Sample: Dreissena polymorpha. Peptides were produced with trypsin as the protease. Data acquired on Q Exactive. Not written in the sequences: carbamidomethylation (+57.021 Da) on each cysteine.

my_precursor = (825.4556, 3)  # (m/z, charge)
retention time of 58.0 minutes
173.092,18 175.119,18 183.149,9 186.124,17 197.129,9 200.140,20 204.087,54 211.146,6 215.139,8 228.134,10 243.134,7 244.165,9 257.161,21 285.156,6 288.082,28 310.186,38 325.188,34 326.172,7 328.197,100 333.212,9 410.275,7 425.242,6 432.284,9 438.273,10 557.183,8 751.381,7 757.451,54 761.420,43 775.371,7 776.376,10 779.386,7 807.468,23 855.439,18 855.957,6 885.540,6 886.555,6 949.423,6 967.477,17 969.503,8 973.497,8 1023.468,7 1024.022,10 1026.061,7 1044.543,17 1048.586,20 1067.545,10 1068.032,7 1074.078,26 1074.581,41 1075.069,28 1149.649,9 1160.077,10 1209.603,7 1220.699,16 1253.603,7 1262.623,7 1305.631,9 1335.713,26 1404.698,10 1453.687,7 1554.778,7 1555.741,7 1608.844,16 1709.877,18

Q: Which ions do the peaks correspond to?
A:
m/z 333.21: y3
m/z 432.28: y4
m/z 757.45: y7
m/z 885.54: y8
m/z 1048.59: y9
m/z 1149.65: y10
m/z 1220.70: y11
m/z 1335.71: y12
m/z 1608.84: y14
m/z 1709.88: y15
m/z 855.44: y15²⁺
m/z 1074.08: y19²⁺
m/z 257.16: b3
m/z 328.20: b4
m/z 310.19: b4-H2O
m/z 425.24: b9-NH3²⁺
m/z 325.19: internal-PLN
m/z 326.17: internal-PVE
m/z 410.28: internal-KAPL
m/z 438.27: internal-PLNI
m/z 1074.58: y19²⁺+i

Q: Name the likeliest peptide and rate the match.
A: AGKAPLNITCIDATYKPVEVSVK
ID confidence: 0.90